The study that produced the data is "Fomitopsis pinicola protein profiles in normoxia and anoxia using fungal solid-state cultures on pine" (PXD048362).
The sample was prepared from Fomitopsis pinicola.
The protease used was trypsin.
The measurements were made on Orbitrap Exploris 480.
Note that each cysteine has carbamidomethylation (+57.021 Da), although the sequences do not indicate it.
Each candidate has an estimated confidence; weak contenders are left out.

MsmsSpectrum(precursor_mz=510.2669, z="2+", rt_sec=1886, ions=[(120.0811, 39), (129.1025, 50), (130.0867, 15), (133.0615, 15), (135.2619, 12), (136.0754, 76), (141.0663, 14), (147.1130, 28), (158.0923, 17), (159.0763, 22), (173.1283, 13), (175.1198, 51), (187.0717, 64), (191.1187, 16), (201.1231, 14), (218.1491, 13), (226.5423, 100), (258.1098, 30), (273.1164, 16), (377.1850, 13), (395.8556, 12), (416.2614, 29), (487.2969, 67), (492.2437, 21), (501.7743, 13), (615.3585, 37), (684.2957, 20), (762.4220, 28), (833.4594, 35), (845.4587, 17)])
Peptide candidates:
#1 GEAFQAGLAR 0.99
Molecular formula: C44H70N14O14 | Calculated mass: 1018.5196 Da | Bonds covered: 6 of 9 | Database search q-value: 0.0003 | Neutral mass: 1018.519 Da
Fragment ions: 175.12 [y1], 416.26 [y4], 487.30 [y5], 615.36 [y6], 762.42 [y7], 833.46 [y8], 187.07 [b2], 258.11 [b3], 158.09 [y1-NH3], 159.08 [a2], 120.08 [imm F]